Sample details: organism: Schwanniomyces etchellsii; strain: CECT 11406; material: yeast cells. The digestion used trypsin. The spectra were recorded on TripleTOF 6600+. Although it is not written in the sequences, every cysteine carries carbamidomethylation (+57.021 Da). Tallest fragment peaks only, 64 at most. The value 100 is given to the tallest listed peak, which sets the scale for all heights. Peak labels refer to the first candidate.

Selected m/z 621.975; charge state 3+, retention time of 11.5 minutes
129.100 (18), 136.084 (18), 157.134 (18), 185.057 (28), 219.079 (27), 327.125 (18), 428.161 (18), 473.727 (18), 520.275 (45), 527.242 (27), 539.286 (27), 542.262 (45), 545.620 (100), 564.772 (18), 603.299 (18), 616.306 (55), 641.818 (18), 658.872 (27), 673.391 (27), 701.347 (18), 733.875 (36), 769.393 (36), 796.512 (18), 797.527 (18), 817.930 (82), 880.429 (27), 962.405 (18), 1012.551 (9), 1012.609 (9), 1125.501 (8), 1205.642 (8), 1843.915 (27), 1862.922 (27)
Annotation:
y(1)-H2O 129.100
b(3) 327.125
y(9)++ 520.275
y(15)+++ 545.620
parent-NH3+++ 616.306
y(11)++ 641.818
y(13)++ 733.875
y(14)++ 769.393
y(15)++ 817.930
Possible identities:
1) DNPAALQDHMRNPAVSK: very likely, 90%
Mods: none
Elemental formula: C77H126N26O26S
Theoretical neutral mass: 1862.9057 Da
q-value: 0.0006
Neutral mass: 1862.903 Da
Stretches of unproven order: D1-N2, A5-L6, Q7-D8, H9-K17